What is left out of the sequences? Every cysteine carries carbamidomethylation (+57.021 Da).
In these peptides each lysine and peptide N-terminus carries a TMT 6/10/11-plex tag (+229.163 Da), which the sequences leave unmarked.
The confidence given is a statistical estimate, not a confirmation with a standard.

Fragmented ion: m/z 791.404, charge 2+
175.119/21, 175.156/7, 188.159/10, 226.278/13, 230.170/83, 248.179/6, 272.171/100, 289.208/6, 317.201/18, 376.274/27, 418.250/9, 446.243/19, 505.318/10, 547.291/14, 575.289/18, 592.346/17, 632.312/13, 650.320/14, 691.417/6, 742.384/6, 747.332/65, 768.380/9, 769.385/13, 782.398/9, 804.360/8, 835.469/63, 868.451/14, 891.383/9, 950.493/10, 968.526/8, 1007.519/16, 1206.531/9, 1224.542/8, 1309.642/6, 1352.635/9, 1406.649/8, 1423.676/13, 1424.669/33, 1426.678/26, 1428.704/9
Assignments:
376.274 → y(1)
505.318 → y(2)
592.346 → y(3)
691.417 → y(4)
835.469 → y(6)
950.493 → y(7)
1007.519 → y(8)
317.201 → b(1)
446.243 → b(2)
575.289 → b(3)
632.312 → b(4)
747.332 → b(5)
804.360 → b(6)
891.383 → b(7)
1206.531 → b(10)
289.208 → a(1)
418.250 → a(2)
547.291 → a(3)
782.398 → p-H2O++
230.170 → whole tag
Top hit: SEEGN(deam)GSVSEK
Confidence in the match: very strong, 99%
Modified residues: deamidation on N5 | Calculated mass: 1580.7935 Da | Intensity explained: 56% | Backbone bonds with an ion: 10 of 10 | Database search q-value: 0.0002 | Source protein: Phosphatase and actin regulator 2 (PHACTR2, O75167) | Location: 118-128 | Organism: Homo sapiens

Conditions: Sample: Homo sapiens. Peptides were generated by digestion with trypsin. MS/MS on Orbitrap Fusion, fragmentation by HCD.